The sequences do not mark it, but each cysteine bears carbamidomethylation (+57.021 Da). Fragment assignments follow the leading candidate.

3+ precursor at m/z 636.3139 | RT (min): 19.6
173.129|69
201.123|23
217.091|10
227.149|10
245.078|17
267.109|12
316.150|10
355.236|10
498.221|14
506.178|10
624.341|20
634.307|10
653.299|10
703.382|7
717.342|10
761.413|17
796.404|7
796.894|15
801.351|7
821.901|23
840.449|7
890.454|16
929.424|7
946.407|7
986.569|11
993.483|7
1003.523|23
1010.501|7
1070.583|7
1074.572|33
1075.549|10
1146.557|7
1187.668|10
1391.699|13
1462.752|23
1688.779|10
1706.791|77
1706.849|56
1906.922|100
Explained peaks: y5 at 624.341, y6 at 761.413, y7 at 890.454, y8 at 1003.523, y9 at 1074.572, y10 at 1187.668, y12 at 1391.699, y13 at 1462.752, y14^2+ at 796.404, y15 at 1706.791, b2 at 201.123, b3 at 316.150, b11 at 1146.557, y15-18 at 1688.779, b5-18 at 498.221, a2 at 173.129, internal-DE at 245.078, internal-EH at 267.109, internal-GLAI at 355.236
Hits:
1) SIDEAM[+15.9949]GLAIEHSYQVK (prob. 99%)
Modifications: oxidation on M6; Formula: C82H131N21O29S; Monoisotopic mass: 1905.9142 Da; Explained intensity: 56%; Backbone bonds with an ion: 10 of 16; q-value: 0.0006; Residues whose order the peaks leave open: S1-I2, M6-G7, S13-K17

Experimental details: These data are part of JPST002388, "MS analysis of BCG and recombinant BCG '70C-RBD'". The study checks expression of a recombinant fusion protein (MPB70 C-terminal region with the SARS-CoV-2 spike receptor-binding domain) in Mycobacterium bovis BCG. Culture filtrate and cell lysate of parental BCG and recombinant BCG 70C-RBD were separated by SDS-PAGE, and bands near 40 and 60 kDa were analysed by LC-MS/MS. Sample conditions: organism: Mycobacterium bovis BCG; medium: Sauton medium; extract: SDS-PAGE gel band, in-gel trypsin digest. Peptides were produced with trypsin as the protease. Recorded on TripleTOF 5600.